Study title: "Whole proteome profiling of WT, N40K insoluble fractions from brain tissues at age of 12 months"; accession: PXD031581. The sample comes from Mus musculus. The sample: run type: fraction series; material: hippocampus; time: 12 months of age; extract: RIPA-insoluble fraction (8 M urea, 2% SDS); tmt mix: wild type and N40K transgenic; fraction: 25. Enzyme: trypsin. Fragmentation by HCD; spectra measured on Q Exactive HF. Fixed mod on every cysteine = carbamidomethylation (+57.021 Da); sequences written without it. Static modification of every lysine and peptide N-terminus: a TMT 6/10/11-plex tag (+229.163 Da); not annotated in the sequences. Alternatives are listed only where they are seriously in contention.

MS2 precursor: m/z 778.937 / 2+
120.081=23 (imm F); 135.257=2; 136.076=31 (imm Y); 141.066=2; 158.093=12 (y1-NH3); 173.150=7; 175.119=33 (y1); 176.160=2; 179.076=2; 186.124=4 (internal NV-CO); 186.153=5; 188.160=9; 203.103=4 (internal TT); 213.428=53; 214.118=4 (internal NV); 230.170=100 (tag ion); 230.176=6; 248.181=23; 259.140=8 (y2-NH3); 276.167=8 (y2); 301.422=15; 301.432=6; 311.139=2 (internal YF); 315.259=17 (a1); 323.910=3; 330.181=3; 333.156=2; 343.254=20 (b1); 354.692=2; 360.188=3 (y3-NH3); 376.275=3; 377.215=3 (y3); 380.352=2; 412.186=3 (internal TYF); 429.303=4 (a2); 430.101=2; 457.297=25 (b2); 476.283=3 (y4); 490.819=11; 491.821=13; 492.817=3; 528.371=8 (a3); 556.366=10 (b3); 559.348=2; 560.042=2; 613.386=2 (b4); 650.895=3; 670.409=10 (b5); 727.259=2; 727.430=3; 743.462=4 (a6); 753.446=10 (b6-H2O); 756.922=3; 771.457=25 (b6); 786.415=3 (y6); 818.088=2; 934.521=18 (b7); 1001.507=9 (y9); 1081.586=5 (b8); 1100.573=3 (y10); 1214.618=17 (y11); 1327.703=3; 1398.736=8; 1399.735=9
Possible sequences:
  LNVGGTYFVTTR 99%
Modifications: only the fixed ones
Calculated mass: 1555.8561 Da
Bonds covered: 11 of 11
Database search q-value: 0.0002
From protein: Potassium channel tetramerisation domain containing 2 (Kctd2, A2A9V9)
Organism: Mus musculus
Measured neutral mass: 1555.859 Da
Order not shown by the fragments: none